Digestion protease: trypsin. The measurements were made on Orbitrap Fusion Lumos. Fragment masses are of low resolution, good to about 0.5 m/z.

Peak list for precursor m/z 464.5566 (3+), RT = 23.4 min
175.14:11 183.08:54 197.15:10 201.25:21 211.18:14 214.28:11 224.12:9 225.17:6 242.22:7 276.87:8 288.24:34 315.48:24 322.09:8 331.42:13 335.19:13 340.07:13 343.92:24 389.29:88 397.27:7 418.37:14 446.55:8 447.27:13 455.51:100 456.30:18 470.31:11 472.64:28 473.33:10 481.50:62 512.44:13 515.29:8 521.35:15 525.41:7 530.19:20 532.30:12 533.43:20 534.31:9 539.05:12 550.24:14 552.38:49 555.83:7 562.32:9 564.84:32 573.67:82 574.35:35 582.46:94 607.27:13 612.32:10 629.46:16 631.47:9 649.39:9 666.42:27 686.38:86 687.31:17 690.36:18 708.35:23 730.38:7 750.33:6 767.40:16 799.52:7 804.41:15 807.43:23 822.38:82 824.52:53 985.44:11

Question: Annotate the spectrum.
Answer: 175.14 y1, 201.25 a2, 211.18 b2-H2O, 276.87 y4²⁺, 288.24 y2, 389.29 y3, 481.50 y8²⁺, 539.05 y9²⁺, 550.24 b5-H2O, 552.38 y4, 582.46 y10²⁺, 607.27 b6-H2O, 649.39 y5-NH3, 666.42 y5, 708.35 b7-H2O, 750.33 y6-NH3, 767.40 y6, 807.43 y7-NH3, 822.38 b8-H2O, 824.52 y7, 985.44 b9-H2O

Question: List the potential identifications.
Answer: EVSDHGTNYTIR, very strong, 99%

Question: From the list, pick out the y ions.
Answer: y1, y2, y3, y4, y5, y6, y7, y8, y9 and y10.

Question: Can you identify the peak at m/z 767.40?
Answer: The m/z 767.40 peak is y6, meaning the last 6 residues (TNYTIR), charge 1+.

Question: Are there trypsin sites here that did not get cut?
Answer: There are none.